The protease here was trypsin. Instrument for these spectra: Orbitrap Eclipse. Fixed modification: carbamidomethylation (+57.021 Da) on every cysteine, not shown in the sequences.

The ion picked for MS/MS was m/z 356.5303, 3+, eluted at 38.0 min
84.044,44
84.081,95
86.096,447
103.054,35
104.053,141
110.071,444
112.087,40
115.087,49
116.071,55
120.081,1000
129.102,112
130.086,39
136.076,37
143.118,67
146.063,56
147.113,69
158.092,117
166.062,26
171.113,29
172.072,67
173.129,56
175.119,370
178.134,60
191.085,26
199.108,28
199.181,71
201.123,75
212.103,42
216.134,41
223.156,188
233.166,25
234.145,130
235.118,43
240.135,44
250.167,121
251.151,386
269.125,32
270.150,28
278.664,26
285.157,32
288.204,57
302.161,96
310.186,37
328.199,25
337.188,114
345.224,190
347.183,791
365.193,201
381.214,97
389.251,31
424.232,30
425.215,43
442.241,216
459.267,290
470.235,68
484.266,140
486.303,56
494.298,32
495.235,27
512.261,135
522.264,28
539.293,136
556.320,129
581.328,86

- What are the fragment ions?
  {"86.096": "immonium L/I", "110.071": "immonium H", "112.087": "immonium R-NH3", "120.081": "immonium F", "143.118": "GI-CO internal", "158.092": "y(1)-NH3", "171.113": "GI internal", "172.072": "NG internal", "175.119": "y(1)", "212.103": "PN internal", "223.156": "a(2)", "251.151": "b(2)", "269.125": "PNG internal", "270.150": "y(5)-NH3++", "278.664": "y(5)++", "285.157": "NGI internal", "288.204": "y(2)", "328.199": "y(3)-NH3", "345.224": "y(3)", "347.183": "b(3)-H2O", "365.193": "b(3)", "442.241": "y(4)-NH3", "459.267": "y(4)", "484.266": "a(4)", "495.235": "b(4)-NH3", "512.261": "b(4)", "539.293": "y(5)-NH3", "556.320": "y(5)"}

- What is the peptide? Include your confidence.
  HLNFPNGIR
Estimated confidence: confident

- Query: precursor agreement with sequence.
  Using the theoretical m/z of 356.5297, one obtains an error of +1.7 ppm.